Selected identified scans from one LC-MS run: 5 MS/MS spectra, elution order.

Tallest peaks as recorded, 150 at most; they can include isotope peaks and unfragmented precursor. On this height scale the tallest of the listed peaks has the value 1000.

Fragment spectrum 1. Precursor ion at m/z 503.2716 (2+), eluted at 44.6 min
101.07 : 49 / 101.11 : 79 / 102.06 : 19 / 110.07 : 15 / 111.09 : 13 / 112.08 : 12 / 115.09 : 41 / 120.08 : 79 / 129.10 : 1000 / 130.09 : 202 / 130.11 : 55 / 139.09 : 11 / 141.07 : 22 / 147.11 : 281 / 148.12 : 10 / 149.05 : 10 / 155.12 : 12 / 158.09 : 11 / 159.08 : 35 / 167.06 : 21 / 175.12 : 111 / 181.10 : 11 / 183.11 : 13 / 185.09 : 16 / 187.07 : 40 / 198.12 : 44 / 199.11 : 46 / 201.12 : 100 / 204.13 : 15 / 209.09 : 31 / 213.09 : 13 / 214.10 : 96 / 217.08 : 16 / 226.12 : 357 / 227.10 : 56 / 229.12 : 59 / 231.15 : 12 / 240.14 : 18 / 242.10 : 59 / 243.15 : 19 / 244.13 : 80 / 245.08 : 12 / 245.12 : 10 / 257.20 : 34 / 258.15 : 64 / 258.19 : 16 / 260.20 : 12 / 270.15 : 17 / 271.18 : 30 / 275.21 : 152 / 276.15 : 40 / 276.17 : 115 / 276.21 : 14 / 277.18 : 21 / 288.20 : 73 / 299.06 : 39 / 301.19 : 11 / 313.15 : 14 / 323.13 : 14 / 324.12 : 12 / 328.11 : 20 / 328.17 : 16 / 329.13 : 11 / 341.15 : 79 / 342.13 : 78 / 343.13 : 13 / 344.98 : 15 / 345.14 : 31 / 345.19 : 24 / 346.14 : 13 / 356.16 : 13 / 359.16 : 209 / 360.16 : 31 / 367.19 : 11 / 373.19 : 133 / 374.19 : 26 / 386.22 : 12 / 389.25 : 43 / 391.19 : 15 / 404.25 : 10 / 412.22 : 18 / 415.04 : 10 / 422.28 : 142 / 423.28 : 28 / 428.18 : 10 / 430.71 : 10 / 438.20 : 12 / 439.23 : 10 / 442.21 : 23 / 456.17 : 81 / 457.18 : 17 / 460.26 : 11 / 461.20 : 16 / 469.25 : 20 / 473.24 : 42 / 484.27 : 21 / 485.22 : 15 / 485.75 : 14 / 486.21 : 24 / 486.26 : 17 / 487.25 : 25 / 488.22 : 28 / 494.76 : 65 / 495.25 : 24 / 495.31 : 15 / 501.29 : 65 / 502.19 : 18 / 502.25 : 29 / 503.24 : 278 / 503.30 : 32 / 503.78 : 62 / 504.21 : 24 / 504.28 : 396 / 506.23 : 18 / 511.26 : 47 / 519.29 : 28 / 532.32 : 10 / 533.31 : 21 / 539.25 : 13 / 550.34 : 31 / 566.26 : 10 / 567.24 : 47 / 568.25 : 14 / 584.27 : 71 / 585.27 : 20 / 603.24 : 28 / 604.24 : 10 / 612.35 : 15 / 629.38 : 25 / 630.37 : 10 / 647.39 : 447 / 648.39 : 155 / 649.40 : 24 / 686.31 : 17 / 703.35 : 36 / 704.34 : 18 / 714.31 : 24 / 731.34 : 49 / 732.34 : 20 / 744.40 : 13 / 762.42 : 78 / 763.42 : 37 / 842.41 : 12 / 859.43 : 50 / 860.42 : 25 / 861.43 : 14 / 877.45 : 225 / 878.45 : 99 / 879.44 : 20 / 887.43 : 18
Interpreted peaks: y_1 147.11, y_2 275.21, y_3 422.28, y_4 550.34, y_5 647.39, y_6 762.42, y_7 877.45, y_7(2+) 439.23, b_2 244.13, b_3 359.16, b_5 584.27, b_6 731.34, b_7 859.43, y_1-18 129.10, y_1-17 130.09, y_2-18 257.20, y_4-18 532.32, y_4-17 533.31, y_5-17 630.37, y_6-18 744.40, y_7-17 860.42, y_7-17(2+) 430.71, b_2-18 226.12, b_2-17 227.10, b_3-18 341.15, b_3-17 342.13, b_4-18 438.20, b_5-18 566.26, b_5-17 567.24, b_6-17 714.31, b_7-17 842.41, a_1 101.11, a_6 703.35, prec-17(2+) 494.76, int. DP-28 185.09, int. DP 213.09, int. FK 276.17, int. DDP 328.11, int. PQF 373.19, int. DDPQ 456.17, int. DPQF 488.22, int. PQFK 501.29, imm. Q 101.07, imm. F 120.08, y_1-18 iso1 130.11, y_1 iso1 148.12, y_2 iso1 276.21, int. FK iso1 277.18, b_3-17 iso1 343.13, b_3 iso1 360.16, int. PQF iso1 374.19, y_3 iso1 423.28, int. DDPQ iso1 457.18, b_5-17 iso1 568.25, b_5 iso1 585.27, y_5 iso1 648.39, y_5 iso2 649.40, a_6 iso1 704.34, b_6 iso1 732.34, y_6 iso1 763.42, y_7-17 iso1 861.43, y_7 iso1 878.45, y_7 iso2 879.44
Interpretation: KDDPQFKK, probability 99%
Share of listed intensity explained: 65%

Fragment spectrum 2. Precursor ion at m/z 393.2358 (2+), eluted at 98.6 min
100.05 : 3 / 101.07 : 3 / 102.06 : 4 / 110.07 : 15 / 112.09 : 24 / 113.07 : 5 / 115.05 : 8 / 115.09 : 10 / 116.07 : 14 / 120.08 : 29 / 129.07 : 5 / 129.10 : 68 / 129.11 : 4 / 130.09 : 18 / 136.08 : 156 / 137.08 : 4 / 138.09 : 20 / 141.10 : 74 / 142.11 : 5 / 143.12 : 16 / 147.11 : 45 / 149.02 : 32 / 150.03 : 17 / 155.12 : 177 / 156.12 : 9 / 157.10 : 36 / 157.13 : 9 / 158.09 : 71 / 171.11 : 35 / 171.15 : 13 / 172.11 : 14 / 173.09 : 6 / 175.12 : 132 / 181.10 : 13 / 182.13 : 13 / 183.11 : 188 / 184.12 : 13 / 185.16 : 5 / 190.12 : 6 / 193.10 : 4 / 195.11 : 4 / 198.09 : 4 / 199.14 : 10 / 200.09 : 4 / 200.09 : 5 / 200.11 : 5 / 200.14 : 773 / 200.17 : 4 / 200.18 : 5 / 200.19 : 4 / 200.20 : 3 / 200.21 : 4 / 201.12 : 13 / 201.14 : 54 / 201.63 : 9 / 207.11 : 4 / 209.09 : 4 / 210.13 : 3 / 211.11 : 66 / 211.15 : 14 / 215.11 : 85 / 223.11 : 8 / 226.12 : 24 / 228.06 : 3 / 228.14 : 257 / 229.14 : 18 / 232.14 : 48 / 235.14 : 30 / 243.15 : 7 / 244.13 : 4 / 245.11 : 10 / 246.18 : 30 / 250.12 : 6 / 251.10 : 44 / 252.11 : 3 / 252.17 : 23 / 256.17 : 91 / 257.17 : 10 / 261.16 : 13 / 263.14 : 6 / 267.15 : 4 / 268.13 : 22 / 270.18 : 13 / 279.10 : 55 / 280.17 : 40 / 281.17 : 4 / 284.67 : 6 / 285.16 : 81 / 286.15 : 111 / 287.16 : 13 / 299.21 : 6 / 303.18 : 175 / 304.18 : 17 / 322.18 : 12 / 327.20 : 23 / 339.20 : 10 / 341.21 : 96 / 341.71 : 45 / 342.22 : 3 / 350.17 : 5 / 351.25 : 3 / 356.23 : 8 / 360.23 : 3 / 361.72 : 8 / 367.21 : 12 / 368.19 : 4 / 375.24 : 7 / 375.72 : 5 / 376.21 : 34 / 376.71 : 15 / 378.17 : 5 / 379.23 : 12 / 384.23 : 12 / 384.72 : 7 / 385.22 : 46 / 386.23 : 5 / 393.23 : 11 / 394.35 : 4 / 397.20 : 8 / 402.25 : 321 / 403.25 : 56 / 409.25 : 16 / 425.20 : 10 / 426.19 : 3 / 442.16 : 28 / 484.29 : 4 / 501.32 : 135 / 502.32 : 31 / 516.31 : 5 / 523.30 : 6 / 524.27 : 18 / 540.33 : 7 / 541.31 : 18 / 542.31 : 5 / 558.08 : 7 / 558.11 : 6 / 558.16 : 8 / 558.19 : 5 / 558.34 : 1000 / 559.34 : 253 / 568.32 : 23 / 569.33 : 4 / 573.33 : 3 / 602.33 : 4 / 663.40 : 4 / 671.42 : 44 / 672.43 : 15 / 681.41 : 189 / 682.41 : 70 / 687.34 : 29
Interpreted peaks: y_1 175.12, y_2 232.14, y_3 303.18, y_4 402.25, y_5 501.32, y_6 558.34, y_7 671.42, b_2 228.14, b_3 285.16, b_4 384.23, y_1-17 158.09, y_2-17 215.11, y_3-17 286.15, y_4-17 385.22, y_5-17 484.29, y_6-17 541.31, b_2-18 210.13, b_2-17 211.11, b_3-18 267.15, b_3-17 268.13, a_2 200.14, a_4 356.23, int. AG-28 101.07, int. AG 129.07, int. GV-28 129.10, int. LG-28 143.12, int. GV 157.10, int. LG 171.11, int. VV-28 171.15, int. VV 199.14, int. GVV 256.17, int. LGV 270.18, int. GVVA 327.20, imm. R-17 112.09, imm. R 129.11, b_2 iso1 229.14, int. GVV iso1 257.17, y_3-17 iso1 287.16, y_3 iso1 304.18, y_4-17 iso1 386.23, y_4 iso1 403.25, y_5 iso1 502.32, y_6-17 iso1 542.31, y_6 iso1 559.34, y_7 iso1 672.43
Interpretation: NLGVVAGR, probability 99%
Share of listed intensity explained: 66%

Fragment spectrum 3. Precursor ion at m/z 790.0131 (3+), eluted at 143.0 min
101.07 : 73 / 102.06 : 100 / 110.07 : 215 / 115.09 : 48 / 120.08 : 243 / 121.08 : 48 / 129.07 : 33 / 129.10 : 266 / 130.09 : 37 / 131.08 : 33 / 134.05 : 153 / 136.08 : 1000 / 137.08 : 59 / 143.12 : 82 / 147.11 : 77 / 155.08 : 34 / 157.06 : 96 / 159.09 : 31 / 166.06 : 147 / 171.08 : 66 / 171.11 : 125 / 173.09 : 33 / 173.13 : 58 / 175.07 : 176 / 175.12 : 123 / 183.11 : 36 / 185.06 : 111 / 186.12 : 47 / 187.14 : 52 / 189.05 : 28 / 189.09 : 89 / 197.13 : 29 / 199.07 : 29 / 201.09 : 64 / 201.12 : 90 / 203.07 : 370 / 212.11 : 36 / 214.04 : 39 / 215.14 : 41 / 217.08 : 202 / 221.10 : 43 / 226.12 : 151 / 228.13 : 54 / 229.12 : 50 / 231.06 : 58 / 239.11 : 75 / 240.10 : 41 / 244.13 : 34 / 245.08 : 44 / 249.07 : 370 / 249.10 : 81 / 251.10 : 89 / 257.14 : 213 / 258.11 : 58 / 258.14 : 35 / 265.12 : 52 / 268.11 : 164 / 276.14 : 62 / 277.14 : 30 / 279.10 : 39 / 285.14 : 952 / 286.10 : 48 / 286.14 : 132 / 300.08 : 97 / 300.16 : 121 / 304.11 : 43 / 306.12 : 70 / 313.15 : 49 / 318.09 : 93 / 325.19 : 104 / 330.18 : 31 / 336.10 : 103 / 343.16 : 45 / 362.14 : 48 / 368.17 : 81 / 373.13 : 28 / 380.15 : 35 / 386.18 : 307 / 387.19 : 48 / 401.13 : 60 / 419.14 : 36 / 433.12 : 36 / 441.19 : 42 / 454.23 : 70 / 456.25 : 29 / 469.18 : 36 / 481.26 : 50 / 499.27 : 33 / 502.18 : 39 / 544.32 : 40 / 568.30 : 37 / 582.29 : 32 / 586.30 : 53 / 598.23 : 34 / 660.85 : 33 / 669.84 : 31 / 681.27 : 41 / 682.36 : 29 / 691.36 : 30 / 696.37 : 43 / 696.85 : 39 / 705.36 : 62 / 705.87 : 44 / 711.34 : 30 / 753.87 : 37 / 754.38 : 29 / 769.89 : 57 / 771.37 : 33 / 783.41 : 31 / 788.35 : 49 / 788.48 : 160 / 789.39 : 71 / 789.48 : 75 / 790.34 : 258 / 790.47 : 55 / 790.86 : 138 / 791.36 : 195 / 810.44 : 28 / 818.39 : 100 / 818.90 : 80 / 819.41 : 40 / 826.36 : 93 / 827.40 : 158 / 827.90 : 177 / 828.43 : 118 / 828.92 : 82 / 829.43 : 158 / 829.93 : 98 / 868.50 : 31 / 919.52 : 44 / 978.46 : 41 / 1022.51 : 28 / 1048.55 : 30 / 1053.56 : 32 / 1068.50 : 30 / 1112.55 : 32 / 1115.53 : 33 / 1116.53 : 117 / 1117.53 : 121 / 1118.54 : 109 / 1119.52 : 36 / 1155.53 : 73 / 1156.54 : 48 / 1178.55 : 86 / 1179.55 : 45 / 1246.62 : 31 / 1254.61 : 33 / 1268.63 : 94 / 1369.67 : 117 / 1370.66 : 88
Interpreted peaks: y_1 134.05, y_2 249.07, y_3 336.10, b_2 285.14, b_3 386.18, b_4 499.27, b_5 586.30, b_10 1053.56, b_13(2+) 669.84, b_14(2+) 705.36, b_15(2+) 769.89, b_16(2+) 827.40, y_2-18 231.06, y_3-18 318.09, y_4-18 433.12, b_3-18 368.17, b_4-18 481.26, b_5-18 568.30, b_8-18 810.44, b_13-18(2+) 660.85, b_14-17(2+) 696.85, b_16-18(2+) 818.39, a_2 257.14, int. GA 129.07, int. AE-28 173.09, int. LS-28 173.13, int. DS-28 175.07, int. LS-18 183.11, int. DS-18 185.06, int. GK 186.12, int. TL-28 187.14, int. TD-28 189.09, int. TL-18 197.13, int. TD-18 199.07, int. AE 201.09, int. LS 201.12, int. DS 203.07, int. TL 215.14, int. TD 217.08, int. HT-18 221.10, int. PQ 226.12, int. QV 228.13, int. VE 229.12, int. HT 239.11, int. EGA-18 240.10, int. ED 245.08, int. DY-28 251.10, int. EGA 258.11, int. LSG 258.14, int. YT 265.12, int. DY 279.10, int. TDS-18 286.10, int. VEG 286.14, int. TDS 304.11, int. PQV 325.19, int. SGGK 330.18, int. DYT-18 362.14, int. DYT 380.15, int. TDSD 419.14, int. PQVE 454.23, int. PQVEGA 582.29, imm. Q 101.07, imm. E 102.06, imm. H 110.07, imm. F 120.08, imm. Y 136.08, imm. F iso1 121.08, imm. Y iso1 137.08, b_3 iso1 387.19, b_14(2+) iso1 705.87, b_16-18(2+) iso1 818.90, b_16(2+) iso1 827.90
Interpretation: FHTLSGGKPQVEGAEDYTDSDD, probability 90%
Share of listed intensity explained: 59%

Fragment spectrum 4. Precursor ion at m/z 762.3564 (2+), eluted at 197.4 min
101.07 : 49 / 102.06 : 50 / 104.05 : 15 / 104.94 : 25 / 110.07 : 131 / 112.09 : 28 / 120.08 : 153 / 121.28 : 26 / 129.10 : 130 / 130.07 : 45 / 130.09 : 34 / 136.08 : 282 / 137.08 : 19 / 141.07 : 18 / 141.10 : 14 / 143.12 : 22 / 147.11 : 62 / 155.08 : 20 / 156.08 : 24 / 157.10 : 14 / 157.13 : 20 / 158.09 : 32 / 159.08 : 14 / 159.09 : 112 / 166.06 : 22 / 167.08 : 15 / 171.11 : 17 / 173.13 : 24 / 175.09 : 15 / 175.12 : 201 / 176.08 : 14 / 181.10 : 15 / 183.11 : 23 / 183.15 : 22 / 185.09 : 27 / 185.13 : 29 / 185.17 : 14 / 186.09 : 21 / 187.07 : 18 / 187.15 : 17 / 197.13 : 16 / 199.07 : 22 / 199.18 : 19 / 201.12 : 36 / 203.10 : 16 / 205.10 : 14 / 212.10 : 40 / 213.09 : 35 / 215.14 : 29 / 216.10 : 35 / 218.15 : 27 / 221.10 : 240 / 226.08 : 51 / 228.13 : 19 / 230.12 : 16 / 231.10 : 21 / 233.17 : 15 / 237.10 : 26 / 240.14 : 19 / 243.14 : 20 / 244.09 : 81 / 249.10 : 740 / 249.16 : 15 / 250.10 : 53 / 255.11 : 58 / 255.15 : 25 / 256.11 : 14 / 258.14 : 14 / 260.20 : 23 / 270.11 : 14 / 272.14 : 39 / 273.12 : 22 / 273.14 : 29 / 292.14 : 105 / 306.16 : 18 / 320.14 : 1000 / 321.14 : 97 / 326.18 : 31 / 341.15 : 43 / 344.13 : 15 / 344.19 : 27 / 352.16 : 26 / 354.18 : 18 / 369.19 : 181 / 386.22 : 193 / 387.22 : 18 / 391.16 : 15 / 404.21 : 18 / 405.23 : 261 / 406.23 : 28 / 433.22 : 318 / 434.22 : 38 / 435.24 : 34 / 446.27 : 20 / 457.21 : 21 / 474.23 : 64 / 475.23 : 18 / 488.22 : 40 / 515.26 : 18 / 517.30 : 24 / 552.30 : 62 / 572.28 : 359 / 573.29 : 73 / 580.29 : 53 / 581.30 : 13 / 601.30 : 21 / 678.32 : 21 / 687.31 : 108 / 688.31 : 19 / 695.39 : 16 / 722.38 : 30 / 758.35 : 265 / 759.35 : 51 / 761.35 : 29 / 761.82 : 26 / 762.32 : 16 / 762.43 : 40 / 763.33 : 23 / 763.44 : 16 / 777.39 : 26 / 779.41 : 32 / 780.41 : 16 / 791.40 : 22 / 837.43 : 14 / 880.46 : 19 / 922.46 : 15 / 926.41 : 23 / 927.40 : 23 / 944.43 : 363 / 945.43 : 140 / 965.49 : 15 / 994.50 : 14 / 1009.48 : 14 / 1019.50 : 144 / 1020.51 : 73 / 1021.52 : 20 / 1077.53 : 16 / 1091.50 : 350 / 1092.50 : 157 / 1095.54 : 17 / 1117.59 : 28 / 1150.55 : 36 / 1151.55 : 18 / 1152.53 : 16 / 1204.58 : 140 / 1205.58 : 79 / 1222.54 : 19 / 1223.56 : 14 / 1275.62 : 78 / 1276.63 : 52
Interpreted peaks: y_1 175.12, y_3 386.22, y_4 515.26, y_5 572.28, y_6 687.31, y_7 758.35, y_8 944.43, y_9 1091.50, y_10 1204.58, y_11 1275.62, b_2 249.10, b_3 320.14, b_4 433.22, b_5 580.29, y_1-17 158.09, y_2-17 272.14, y_3-17 369.19, y_8-18 926.41, y_8-17 927.40, a_2 221.10, a_3 292.14, a_4 405.23, a_5 552.30, int. AL-28 157.13, int. AD-28 159.08, int. AL 185.13, int. AD 187.07, int. PN 212.10, int. ADG 244.09, int. EPN 341.15, imm. Q 101.07, imm. E 102.06, imm. H 110.07, imm. R-17 112.09, imm. F 120.08, imm. W 159.09, b_2 iso1 250.10, b_3 iso1 321.14, y_3 iso1 387.22, a_4 iso1 406.23, b_4 iso1 434.22, y_5 iso1 573.29, b_5 iso1 581.30, y_6 iso1 688.31, y_7 iso1 759.35, y_8 iso1 945.43, y_9 iso1 1092.50, y_10 iso1 1205.58, y_11 iso1 1276.63
Interpretation: [Gln->pyro-Glu]-QHALFWADGEPNR, probability 99%
Share of listed intensity explained: 70%

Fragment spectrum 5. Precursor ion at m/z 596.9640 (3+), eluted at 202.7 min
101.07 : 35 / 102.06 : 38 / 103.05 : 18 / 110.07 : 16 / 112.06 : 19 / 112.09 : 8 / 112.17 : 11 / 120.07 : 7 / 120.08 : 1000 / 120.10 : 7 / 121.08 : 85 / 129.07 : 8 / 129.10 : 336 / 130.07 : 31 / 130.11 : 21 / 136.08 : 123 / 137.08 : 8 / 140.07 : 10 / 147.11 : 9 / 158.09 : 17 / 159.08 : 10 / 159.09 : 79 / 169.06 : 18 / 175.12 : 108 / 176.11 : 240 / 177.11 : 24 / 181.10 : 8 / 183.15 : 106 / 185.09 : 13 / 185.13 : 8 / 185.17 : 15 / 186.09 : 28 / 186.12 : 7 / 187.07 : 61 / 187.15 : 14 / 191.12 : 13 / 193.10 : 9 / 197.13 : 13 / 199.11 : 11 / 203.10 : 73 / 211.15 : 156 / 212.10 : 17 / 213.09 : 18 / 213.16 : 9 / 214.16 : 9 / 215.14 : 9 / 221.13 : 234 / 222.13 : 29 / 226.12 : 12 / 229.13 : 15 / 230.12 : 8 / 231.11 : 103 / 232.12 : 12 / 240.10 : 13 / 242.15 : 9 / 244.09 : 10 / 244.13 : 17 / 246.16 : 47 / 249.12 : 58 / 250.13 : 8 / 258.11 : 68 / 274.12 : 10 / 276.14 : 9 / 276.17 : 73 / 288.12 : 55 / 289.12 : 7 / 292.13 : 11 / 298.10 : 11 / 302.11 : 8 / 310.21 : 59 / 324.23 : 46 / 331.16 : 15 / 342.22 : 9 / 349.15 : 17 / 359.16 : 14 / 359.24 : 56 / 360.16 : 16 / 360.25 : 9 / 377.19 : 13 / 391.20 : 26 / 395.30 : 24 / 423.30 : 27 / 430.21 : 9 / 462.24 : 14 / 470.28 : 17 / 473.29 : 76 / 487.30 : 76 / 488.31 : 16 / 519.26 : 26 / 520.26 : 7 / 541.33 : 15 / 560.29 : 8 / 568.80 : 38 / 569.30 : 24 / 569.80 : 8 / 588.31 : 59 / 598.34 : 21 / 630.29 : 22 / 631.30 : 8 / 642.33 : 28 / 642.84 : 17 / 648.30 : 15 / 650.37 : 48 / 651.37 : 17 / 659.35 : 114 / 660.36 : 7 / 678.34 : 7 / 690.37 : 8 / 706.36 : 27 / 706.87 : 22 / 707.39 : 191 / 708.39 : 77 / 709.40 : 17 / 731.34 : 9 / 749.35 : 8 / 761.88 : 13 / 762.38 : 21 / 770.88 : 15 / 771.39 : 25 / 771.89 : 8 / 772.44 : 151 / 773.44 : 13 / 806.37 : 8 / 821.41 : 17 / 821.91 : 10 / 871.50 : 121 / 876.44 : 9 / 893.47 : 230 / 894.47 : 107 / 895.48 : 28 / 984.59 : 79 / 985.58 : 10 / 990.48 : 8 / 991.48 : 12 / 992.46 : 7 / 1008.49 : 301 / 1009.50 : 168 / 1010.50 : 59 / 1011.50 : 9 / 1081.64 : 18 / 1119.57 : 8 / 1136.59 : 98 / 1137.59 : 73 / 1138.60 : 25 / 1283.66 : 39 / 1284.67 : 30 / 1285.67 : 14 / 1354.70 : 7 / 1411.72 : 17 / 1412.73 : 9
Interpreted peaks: y_1 175.12, y_2 246.16, y_3 359.24, y_4 487.30, y_5 650.37, y_6 707.39, y_7 893.47, y_8 1008.49, y_9 1136.59, y_9(2+) 568.80, y_10 1283.66, y_10(2+) 642.33, y_11 1354.70, y_12 1411.72, y_12(2+) 706.36, y_13(2+) 770.88, y_14(2+) 821.41, b_2 249.12, b_7(2+) 391.20, y_1-17 158.09, y_2-17 229.13, y_3-17 342.22, y_4-17 470.28, y_6-17 690.37, y_7-17 876.44, y_8-18 990.48, y_8-17 991.48, y_9-17 1119.57, y_9-17(2+) 560.29, y_13-18(2+) 761.88, y_13-17(2+) 762.38, b_2-18 231.11, b_3-18 360.16, a_2 221.13, int. EG-28 159.08, int. EG-18 169.06, int. LA 185.13, int. EG 187.07, int. QL-28 214.16, int. EGA-18 240.10, int. QL 242.15, int. KD 244.13, int. EGA 258.11, int. DW-28 274.12, int. GAF 276.14, int. FK 276.17, int. TEG 288.12, int. YQ 292.13, int. DW 302.11, int. GYQ 349.15, int. TEGA 359.16, int. KDW 430.21, int. AFKD 462.24, imm. Q 101.07, imm. E 102.06, imm. R-17 112.09, imm. F 120.08, imm. Y 136.08, imm. W 159.09, imm. F iso1 121.08, imm. Y iso1 137.08, a_2 iso1 222.13, b_2-18 iso1 232.12, b_2 iso1 250.13, int. TEG iso1 289.12, y_3 iso1 360.25, y_4 iso1 488.31, y_9(2+) iso1 569.30, y_9(2+) iso2 569.80, y_10(2+) iso1 642.84, y_5 iso1 651.37, y_12(2+) iso1 706.87, y_6 iso1 708.39, y_6 iso2 709.40, y_13(2+) iso1 771.39, y_14(2+) iso1 821.91, y_7 iso1 894.47, y_7 iso2 895.48, y_8 iso1 1009.50, y_8 iso2 1010.50, y_8 iso3 1011.50, y_9 iso1 1137.59, y_9 iso2 1138.60, y_10 iso1 1284.67, y_10 iso2 1285.67, y_12 iso1 1412.73
Interpretation: FTEGAFKDWGYQLAR, probability 99%
Share of listed intensity explained: 66%

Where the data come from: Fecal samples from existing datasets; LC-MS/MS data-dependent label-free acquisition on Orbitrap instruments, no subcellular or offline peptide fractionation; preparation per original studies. Sample details: organism: human gut metagenome; material: feces; clinical group: healthy. For digestion, trypsin was used. How were the spectra acquired? On orbitrap, using HCD.